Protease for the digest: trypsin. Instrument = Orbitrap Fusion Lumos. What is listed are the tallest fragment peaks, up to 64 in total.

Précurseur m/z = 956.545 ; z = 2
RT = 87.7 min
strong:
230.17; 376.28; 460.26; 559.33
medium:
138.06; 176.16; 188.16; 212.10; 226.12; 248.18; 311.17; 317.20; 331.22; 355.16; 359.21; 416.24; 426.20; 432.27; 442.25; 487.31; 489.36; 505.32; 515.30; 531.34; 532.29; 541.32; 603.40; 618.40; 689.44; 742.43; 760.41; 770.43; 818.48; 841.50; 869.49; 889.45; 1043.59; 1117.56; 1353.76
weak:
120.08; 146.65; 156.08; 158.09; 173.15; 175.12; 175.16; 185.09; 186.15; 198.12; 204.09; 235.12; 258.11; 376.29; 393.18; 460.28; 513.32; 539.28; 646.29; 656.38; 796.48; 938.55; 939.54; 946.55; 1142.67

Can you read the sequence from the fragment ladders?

A neutral mass of 1911.075 Da follows from the precursor at m/z 956.545 with charge 2+.

y ladder, read from the C-terminal end, beginning with water plus a proton (19.018):
y1 376.28: +357.26 = K(+229.16)
y2 505.32: +129.04 = E
y3 618.40: +113.08 = L/I
y4 689.44: +71.04 = A
y5 818.48: +129.04 = E
y6 946.55: +128.07 = Q
y7 1043.59: +97.04 = P
y8 1142.67: +99.08 = V
y10 1353.76: +211.09 = a gap (could be N + P, in either order)
MH+ minus the last y ion: 558.32 = unidentified residues

For the b series, read from the N-terminus and start from a proton (1.007):
b1 359.21: +358.20 = E with the terminal +229.16
b2 460.26: +101.05 = T
b3 559.33: +99.07 = V
b4 656.38: +97.05 = P
b5 770.43: +114.05 = N
b6 869.49: +99.06 = V

[+229.1629]-ETVPNVPQEALEK[+229.1629] matches; calculated mass 1911.072 Da. The ladders do not distinguish L from I.

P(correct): 99%
Annotated peaks:
| m/z | ion |
|---|---|
| 198.12 | internal PQ-CO |
| 212.10 | internal PN |
| 226.12 | internal PQ |
| 230.17 | cleaved tag |
| 258.11 | internal QE |
| 311.17 | internal VPN |
| 331.22 | a1 |
| 355.16 | internal PQE |
| 359.21 | b1 |
| 376.28 | y1 |
| 426.20 | internal PQEA |
| 432.27 | a2 |
| 442.25 | b2-H2O |
| 460.26 | b2 |
| 487.31 | y2-H2O |
| 505.32 | y2 |
| 531.34 | a3 |
| 539.28 | internal PQEAL |
| 541.32 | b3-H2O |
| 559.33 | b3 |
| 618.40 | y3 |
| 656.38 | b4 |
| 689.44 | y4 |
| 742.43 | a5 |
| 770.43 | b5 |
| 818.48 | y5 |
| 841.50 | a6 |
| 869.49 | b6 |
| 946.55 | y6 |
| 1043.59 | y7 |
| 1142.67 | y8 |
| 1353.76 | y10 |